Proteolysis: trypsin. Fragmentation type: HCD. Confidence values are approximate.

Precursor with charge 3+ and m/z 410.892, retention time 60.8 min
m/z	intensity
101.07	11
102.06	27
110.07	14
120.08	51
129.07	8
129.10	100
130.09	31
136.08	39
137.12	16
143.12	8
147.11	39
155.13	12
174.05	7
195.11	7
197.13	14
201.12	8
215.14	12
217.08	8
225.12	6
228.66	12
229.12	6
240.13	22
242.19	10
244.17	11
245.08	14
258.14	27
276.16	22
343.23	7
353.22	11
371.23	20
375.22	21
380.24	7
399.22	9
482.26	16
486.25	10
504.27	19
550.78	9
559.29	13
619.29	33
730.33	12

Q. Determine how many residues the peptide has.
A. The peptide is 10 residues long.

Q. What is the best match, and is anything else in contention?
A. LKELQN[Deamidated]EVEK
Reliability: 99%

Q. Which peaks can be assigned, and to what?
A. 101.07 (immonium Q), 102.06 (immonium E), 129.10 (y1-H2O), 130.09 (y1-NH3), 147.11 (y1), 242.19 (b2), 258.14 (y2-H2O), 276.16 (y2), 343.23 (a3), 353.22 (b3-H2O), 371.23 (b3), 375.22 (y3), 486.25 (y4-H2O), 504.27 (y4), 550.78 (y9-NH3^2+), 559.29 (y9^2+), 619.29 (y5), 730.33 (y6-NH3)